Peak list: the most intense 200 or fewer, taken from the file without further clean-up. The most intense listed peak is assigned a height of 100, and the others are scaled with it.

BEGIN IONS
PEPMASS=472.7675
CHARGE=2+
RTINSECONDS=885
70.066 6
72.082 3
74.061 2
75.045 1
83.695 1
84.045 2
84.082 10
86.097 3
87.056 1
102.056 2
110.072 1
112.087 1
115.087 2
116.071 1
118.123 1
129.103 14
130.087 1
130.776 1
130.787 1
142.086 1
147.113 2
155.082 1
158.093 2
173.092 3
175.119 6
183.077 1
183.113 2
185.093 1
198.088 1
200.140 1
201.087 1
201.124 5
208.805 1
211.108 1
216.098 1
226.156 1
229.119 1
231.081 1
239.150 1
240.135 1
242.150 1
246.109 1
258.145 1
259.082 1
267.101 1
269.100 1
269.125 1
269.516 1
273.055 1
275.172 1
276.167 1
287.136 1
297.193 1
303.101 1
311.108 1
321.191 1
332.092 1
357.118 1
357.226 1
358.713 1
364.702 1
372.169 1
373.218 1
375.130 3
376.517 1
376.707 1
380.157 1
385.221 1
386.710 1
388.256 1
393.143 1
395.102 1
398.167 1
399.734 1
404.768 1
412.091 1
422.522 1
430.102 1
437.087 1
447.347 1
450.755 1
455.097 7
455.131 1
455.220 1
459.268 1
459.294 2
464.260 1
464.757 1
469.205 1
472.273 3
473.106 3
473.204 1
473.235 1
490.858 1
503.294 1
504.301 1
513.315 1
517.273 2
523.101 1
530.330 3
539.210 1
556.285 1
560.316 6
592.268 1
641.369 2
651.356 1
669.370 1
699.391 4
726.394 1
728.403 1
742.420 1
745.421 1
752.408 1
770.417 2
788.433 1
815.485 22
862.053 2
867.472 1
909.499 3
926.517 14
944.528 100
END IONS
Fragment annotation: 72.082 V immonium; 74.061 T immonium; 84.045 E-H2O immonium; 86.097 L/I immonium; 102.056 a1; 112.087 R-NH3 immonium; 158.093 y1-NH3; 175.119 y1; 201.124 a2; 211.108 b2-H2O; 229.119 b2; 276.167 y2; 357.226 a3; 358.713 y7++; 376.707 b8-H2O++; 385.221 b3; 399.734 y8-NH3++; 464.260 precursor-NH3++; 464.757 precursor-NH3++ M+1; 503.294 y5; 504.301 y5 M+1; 556.285 b6; 560.316 y6; 651.356 b7-H2O; 669.370 b7; 699.391 y7-NH3; 742.420 a8; 752.408 b8-H2O; 770.417 b8; 815.485 y8; 944.528 precursor
Top hit: EVRGGGLTR
Certainty: very high, 99%
Modified residues: none
Molecular formula: C38H69N15O13
Calculated monoisotopic mass: 943.5199 Da
Protein: SKA complex subunit 1 (SKA1, Q96BD8)
Measured neutral mass: 943.520 Da
Order taken from the database: none

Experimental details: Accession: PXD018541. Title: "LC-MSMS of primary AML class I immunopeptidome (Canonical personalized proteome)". The specimen is from Homo sapiens. About 98 million thawed leukemic blasts were snap-frozen. MHC class I peptides were immunopurified and analysed by label-free LC-MS/MS on a Q Exactive HF, mostly in two technical replicates per sample. Conditions of this sample: material: leukemic blasts; clinical group: acute myeloid leukemia; extract: MHC class I peptides. Digestion protocol: none (no protease). Tandem mass spectra were obtained on Q Exactive HF.